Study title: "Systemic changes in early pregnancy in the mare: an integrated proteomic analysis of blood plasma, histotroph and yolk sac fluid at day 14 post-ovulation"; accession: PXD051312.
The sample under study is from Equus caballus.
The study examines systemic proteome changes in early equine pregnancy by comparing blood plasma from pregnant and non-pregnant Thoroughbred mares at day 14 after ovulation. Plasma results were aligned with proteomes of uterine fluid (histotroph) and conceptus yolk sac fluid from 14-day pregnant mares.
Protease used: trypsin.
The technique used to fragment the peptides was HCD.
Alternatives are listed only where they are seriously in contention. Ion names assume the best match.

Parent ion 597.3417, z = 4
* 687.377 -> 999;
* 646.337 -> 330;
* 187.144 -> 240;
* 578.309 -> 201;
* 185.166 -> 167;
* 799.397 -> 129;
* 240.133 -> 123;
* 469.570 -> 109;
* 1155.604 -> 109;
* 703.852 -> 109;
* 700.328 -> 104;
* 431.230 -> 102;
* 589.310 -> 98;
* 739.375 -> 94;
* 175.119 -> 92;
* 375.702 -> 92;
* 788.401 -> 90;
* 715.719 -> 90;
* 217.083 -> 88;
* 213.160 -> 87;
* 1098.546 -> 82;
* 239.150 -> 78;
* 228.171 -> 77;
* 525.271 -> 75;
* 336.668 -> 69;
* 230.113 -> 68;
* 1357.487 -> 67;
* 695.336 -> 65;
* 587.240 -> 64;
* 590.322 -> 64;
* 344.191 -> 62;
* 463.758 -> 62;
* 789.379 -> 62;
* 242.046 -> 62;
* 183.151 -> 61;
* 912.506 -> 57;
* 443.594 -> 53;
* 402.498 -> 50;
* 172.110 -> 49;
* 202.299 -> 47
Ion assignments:
175.119	y1
228.171	b2
344.191	y7 2+
463.758	y9-NH3 2+
578.309	y11 2+
590.322	y6
687.377	y7
1155.604	y11
Proposed peptide: VKIVTVKTQAYPDQKPGTSGLR
Posterior probability: 0.60
Runners-up: none
Measured neutral mass: 2385.338 Da